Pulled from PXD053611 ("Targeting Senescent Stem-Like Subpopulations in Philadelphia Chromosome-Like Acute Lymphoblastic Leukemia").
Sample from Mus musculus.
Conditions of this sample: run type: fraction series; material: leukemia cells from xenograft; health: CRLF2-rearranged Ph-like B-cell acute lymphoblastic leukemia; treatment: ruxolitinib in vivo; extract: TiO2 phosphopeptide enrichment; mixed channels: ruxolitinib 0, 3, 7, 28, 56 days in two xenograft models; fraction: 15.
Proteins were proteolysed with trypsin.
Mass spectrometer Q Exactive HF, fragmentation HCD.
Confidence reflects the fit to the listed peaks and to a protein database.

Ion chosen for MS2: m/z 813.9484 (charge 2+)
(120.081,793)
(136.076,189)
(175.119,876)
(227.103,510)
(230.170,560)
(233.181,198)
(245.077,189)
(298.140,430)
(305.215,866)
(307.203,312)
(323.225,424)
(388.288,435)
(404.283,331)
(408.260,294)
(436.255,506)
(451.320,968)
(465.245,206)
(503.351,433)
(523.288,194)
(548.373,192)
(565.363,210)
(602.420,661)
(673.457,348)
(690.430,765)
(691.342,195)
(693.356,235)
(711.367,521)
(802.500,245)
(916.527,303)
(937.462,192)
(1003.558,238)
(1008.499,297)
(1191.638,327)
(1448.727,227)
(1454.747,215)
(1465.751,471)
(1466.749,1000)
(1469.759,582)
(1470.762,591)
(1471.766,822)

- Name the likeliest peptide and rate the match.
  [TMTpro]-MSTSPEAFLALR - almost certain, 99%

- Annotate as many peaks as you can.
  y1 (175.12); y6 (690.43); y8 (916.53); y9 (1003.56); y11 (1191.64); b1 (436.26); b2 (523.29); b4 (711.37); b6 (937.46); b7 (1008.50); b4-18 (693.36); a1 (408.26); internal PEA (298.14); imm(F) (120.08); cleaved tag (305.22)

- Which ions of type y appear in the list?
  y1, y6, y8, y9 and y11.

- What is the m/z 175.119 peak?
  The peak at m/z 175.119 is the ion y1, which here means the last residue (R), charge 1+.